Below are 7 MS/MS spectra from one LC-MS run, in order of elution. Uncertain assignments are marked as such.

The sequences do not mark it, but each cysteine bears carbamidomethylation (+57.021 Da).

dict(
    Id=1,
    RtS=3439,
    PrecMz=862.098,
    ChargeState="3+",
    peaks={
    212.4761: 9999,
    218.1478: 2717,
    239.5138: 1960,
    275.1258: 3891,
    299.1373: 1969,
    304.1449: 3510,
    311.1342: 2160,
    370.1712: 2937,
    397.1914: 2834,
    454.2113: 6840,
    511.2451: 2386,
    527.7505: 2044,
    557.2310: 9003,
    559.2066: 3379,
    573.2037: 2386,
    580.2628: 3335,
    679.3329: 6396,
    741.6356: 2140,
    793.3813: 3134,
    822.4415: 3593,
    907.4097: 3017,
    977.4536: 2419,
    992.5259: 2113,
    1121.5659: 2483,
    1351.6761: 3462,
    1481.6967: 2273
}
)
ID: HHAAYVNNLNVTEEK(+42.01)YQEALAK (prob. 0.90)
Backbone bonds with an ion: 10 of 21
Stretches of unproven order: A3-Y5, L9-V11, T12-E13, Y16-L20, A21-K22
Assigned peaks:
454.2113  b8++
679.3329  b6
275.1258  b2
822.4415  y7
1351.6761  y11
580.2628  b5
793.3813  b7
907.4097  b8
397.1914  b7++
218.1478  y2
1121.5659  y9
992.5259  y8

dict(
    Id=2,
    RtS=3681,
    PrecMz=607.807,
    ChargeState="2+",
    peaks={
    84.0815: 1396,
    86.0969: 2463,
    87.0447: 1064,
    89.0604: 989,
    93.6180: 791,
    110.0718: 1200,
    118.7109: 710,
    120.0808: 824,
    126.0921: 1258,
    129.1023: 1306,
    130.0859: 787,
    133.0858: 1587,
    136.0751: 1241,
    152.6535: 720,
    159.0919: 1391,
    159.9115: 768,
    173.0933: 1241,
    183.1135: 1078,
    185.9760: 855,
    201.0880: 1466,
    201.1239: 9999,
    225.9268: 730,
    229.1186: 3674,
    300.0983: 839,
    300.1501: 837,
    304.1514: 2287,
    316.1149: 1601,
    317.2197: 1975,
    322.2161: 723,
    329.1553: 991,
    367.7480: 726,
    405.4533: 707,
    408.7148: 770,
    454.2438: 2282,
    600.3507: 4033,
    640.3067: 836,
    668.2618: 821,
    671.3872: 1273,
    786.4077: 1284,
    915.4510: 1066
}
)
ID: DLAEDAPWK(+42.01)K (prob. 0.99)
Backbone bonds with an ion: 6 of 9
Stretches of unproven order: D1-L2, P7-W8, K9-K10
Assigned peaks:
201.1239  a2
600.3507  y4
229.1186  b2
86.0969  Imm-L/I
454.2438  PWK(+42.01) internal
317.2197  y2
316.1149  AED internal
201.0880  AE internal
84.0815  Imm-K-NH3
159.0919  Imm-W
129.1023  y1-H2O
786.4077  y6
671.3872  y5
126.0921  Imm-K(ac)-NH3
173.0933  AE-CO internal
915.4510  y7
300.1501  b3
130.0859  y1-NH3

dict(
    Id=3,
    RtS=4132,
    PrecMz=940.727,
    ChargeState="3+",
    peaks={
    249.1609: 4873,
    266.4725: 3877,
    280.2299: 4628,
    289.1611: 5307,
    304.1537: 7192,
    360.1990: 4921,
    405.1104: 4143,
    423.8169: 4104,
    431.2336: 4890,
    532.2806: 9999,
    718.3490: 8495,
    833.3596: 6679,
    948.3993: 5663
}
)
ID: IYCEDK(+42.01)QTFLQDCEDDGETAAGGR (prob. 0.85) / anything else (prob. 0.15)
Backbone bonds with an ion: 7 of 23
Stretches of unproven order: I1-E14, G17-E18, G22-R24
Assigned peaks:
532.2806  y6
718.3490  y8
833.3596  y9
948.3993  y10
289.1611  y3
360.1990  y4
431.2336  y5
249.1609  a2

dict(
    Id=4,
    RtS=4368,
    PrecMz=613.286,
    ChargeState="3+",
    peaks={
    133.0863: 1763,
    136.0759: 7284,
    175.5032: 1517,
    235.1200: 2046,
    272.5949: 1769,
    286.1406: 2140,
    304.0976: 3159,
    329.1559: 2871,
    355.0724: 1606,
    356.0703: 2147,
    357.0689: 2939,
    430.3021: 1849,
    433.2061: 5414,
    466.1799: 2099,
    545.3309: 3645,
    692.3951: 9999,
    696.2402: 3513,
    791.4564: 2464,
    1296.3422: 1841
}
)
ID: DDPHACYSTVFDK(+42.01)LK (prob. 0.80) / DDPHACYSTVFDKLK(+42.01) (prob. 0.05)
The site of the modification is ambiguous.
Assigned peaks (top candidate):
692.3951  y5
136.0759  Imm-Y
433.2061  FDK(+42.01) internal
545.3309  y4
696.2402  b6
791.4564  y6
286.1406  DK(+42.01) internal
235.1200  PH internal
430.3021  y3

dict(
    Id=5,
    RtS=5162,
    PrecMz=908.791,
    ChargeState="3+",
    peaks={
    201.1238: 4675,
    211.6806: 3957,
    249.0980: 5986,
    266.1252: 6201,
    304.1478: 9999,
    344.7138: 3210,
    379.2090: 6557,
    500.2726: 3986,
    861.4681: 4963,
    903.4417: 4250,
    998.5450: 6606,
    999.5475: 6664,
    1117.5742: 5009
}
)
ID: HQILEQAVEDYAETVHQLSK(+42.01)TSR (prob. 0.60) / anything else (prob. 0.40)
Assigned peaks:
999.5475  y8 M+1
998.5450  y8
379.2090  b3
266.1252  b2
249.0980  b2-NH3
861.4681  y7
201.1238  TV internal
903.4417  y15++

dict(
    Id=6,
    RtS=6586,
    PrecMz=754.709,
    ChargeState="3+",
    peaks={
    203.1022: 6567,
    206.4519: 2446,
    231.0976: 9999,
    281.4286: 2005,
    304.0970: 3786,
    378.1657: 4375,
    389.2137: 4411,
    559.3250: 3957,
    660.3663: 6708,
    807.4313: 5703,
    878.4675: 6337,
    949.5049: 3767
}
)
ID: TEFLSFMNTELAAFTK(+42.01)NQK (prob. 0.90)
Backbone bonds with an ion: 8 of 18
Stretches of unproven order: T1-E2, L4-L11, N17-K19
Assigned peaks:
231.0976  b2
660.3663  y5
203.1022  a2
878.4675  y7
807.4313  y6
389.2137  y3
378.1657  b3
559.3250  y4
949.5049  y8

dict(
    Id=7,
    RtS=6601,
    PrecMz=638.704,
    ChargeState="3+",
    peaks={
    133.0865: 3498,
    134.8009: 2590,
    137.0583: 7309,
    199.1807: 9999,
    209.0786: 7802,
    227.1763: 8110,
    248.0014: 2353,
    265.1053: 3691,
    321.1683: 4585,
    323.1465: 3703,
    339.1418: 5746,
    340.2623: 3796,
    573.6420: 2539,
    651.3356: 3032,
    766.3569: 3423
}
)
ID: IILLVK(+42.01)AGQAVDDFIEK (prob. 0.90)
Backbone bonds with an ion: 4 of 16
Stretches of unproven order: L4-V11, D13-K17
Assigned peaks:
199.1807  a2
227.1763  b2
340.2623  b3
766.3569  y6
651.3356  y5

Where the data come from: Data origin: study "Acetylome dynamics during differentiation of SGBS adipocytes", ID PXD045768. The sample derives from Homo sapiens. The study follows how protein lysine acetylation changes as human SGBS preadipocytes differentiate into mature adipocytes. Cells were sampled at the start of differentiation (day 0), at an intermediate stage (day 6) and at the end (day 12), in triplicate. Acetylated peptides were enriched and measured by label-free proteomics alongside the complementary proteome. Conditions of this sample: strain: SGBS; material: differentiating adipocytes (cells); treatment: adipogenic differentiation; extract: acetyl-lysine immunoaffinity enriched peptides. Digestion protease: trypsin. Source instrument: Q Exactive HF.